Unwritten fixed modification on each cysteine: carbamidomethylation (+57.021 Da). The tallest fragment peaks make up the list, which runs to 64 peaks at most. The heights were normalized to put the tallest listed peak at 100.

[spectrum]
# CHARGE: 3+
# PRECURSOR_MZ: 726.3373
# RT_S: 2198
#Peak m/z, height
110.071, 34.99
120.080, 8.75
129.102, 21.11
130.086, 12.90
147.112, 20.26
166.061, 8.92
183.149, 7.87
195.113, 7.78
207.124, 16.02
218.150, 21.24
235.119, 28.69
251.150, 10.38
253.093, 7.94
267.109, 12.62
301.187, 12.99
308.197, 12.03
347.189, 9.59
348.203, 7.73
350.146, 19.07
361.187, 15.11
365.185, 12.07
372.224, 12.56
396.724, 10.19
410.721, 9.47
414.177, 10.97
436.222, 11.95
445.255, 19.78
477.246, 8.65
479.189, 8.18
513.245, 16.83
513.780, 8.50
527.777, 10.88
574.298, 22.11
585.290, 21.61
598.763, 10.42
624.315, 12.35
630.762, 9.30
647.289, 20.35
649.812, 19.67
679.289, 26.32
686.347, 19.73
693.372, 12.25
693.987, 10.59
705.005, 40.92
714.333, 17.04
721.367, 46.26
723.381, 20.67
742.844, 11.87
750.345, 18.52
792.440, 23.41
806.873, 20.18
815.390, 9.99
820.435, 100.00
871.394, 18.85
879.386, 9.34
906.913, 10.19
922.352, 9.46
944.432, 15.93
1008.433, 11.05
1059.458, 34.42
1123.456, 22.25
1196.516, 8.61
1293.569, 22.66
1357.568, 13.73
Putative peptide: PPLHEFVPHDEEGQEAM(ox)AK - high
Modifications: oxidation on M17; Calculated monoisotopic mass: 2175.9895 Da; Matched intensity: 95%; Backbone bonds with an ion: 18 of 18; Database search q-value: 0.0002
Annotation:
147.112 → y1 +K
218.150 → y2 +A
365.185 → y3 +M(ox)
436.222 → y4 +A
750.345 → y7 +GQE
879.386 → y8 +E
1008.433 → y9 +E
1123.456 → y10 +D
630.762 → y11^2 +H
1357.568 → y12 +P
679.289 → y12^2
693.987 → y18^3
195.113 → b2 +PP
308.197 → b3 +L
445.255 → b4 +H
574.298 → b5 +E
721.367 → b6 +F
361.187 → b6^2
820.435 → b7 +V
410.721 → b7^2
527.777 → b9^2 +PH
585.290 → b10^2 +D
649.812 → b11^2 +E
714.333 → b12^2 +E
742.844 → b13^2 +G
806.873 → b14^2 +Q
871.394 → b15^2 +E
906.913 → b16^2 +A
129.102 → y1-18
130.086 → y1-17
301.187 → y3-64
372.224 → y4-64
686.347 → y7-64
815.390 → y8-64
944.432 → y9-64
1059.458 → y10-64
1196.516 → y11-64
598.763 → y11-64^2
1293.569 → y12-64
647.289 → y12-64^2
693.372 → a6
792.440 → a7
705.005 → precursor-64^3
207.124 → internal PH-28
235.119 → internal PH
251.150 → internal LH
253.093 → internal HD
267.109 → internal HE
348.203 → internal PLH
350.146 → internal PHD
414.177 → internal HEF
477.246 → internal PLHE
479.189 → internal PHDE
513.245 → internal HEFV
624.315 → internal PLHEF
723.381 → internal PLHEFV
110.071 → imm(H)
120.080 → imm(F)

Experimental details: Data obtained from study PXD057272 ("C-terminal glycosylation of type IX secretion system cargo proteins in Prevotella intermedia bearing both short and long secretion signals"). Sample species: Prevotella intermedia ATCC 25611 = DSM 20706. Conditions of this sample: strain: ATCC 25611; medium: brain-heart infusion and tryptic soy broth with hemin, vitamin K and cysteine; time: 24 h growth. Enzyme used for proteolysis: trypsin. Spectra from Orbitrap Fusion Lumos.